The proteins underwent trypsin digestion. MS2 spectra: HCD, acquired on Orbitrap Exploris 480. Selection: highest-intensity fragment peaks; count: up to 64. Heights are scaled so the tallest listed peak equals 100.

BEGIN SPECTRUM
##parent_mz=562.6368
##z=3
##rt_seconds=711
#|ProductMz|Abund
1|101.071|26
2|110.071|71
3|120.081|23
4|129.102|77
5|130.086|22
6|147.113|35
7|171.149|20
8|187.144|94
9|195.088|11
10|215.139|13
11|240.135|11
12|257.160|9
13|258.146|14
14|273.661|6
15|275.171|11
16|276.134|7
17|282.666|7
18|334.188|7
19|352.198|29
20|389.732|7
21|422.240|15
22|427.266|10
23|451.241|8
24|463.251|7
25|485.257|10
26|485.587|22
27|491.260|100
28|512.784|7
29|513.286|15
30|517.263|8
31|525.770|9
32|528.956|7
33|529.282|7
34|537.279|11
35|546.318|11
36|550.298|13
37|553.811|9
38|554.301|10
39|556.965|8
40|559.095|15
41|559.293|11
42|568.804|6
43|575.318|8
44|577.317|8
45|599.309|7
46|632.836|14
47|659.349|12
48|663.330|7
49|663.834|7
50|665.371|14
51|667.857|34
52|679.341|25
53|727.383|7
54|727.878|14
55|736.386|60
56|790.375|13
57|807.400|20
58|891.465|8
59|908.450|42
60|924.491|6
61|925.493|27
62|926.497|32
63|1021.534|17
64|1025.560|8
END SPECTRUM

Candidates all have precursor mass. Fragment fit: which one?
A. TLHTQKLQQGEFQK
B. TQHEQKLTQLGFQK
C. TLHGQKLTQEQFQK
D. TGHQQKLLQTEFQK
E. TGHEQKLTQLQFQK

C fits best.

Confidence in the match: confident, 99%
Peak identities: y1 = 147.113; y2 = 275.171; y3 = 422.240; y4 = 550.298; y5 = 679.341; y6 = 807.400; y7 = 908.450; y8 = 1021.534; y9^2+ = 575.318; y11^2+ = 667.857; y12^2+ = 736.386; y12^3+ = 491.260; y13^3+ = 528.956; b2 = 215.139; b3 = 352.198; b5 = 537.279; b6 = 665.371; b7^2+ = 389.732; b10^2+ = 568.804; b11^2+ = 632.836; y1-H2O = 129.102; y1-NH3 = 130.086; y2-H2O = 257.160; y2-NH3 = 258.146; y6-NH3 = 790.375; y11-NH3^2+ = 659.349; y12-H2O^2+ = 727.383; y12-NH3^2+ = 727.878; b3-H2O = 334.188; a2 = 187.144; prec-NH3^3+ = 556.965; HG internal = 195.088; QF internal = 276.134; GQKL internal = 427.266; HGQK internal = 451.241; immonium Q = 101.071; immonium H = 110.071; immonium F = 120.081